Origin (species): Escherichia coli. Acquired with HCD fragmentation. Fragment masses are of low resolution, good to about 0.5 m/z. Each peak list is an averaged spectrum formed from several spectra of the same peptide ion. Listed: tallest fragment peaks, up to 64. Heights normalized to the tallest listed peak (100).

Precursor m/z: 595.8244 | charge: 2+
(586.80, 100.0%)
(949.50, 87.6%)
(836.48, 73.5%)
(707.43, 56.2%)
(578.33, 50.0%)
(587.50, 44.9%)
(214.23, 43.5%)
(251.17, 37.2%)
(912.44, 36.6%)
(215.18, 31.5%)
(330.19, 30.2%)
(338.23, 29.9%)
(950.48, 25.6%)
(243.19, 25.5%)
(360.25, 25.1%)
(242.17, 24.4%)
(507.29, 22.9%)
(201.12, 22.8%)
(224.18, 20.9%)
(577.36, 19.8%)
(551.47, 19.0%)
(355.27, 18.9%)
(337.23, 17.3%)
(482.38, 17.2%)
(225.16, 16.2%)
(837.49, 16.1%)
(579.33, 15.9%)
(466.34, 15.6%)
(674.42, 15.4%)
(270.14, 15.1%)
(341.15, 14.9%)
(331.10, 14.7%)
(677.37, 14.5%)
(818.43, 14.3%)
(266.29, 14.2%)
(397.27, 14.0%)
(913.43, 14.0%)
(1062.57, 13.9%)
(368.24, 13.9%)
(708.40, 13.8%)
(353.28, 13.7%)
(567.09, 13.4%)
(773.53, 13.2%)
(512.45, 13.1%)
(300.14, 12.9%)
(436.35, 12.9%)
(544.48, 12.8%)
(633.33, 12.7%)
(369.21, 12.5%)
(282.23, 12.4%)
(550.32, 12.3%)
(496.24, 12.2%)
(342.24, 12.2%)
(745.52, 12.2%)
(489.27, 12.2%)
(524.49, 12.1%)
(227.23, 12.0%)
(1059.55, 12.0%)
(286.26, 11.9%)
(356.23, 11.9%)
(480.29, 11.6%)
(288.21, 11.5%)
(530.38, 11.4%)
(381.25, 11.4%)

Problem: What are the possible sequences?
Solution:
1) QLLEEAFGGVK (confident)

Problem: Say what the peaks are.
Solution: 586.80 prec-H2O++, 949.50 y9, 836.48 y8, 707.43 y7, 578.33 y6, 214.23 a2, 338.23 b3-NH3, 950.48 y9 isotope, 360.25 y4, 242.17 b2, 507.29 y5, 224.18 b2-H2O, 355.27 b3, 337.23 b3-H2O, 837.49 y8 isotope, 579.33 y6 isotope, 466.34 b4-H2O, 818.43 y8-H2O, 1062.57 y10, 708.40 y7 isotope

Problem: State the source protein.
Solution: Type I restriction enzyme EcoKI methylase subunit (hsdM, P08957), residues 518 to 528.

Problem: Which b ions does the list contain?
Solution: b2 and b3.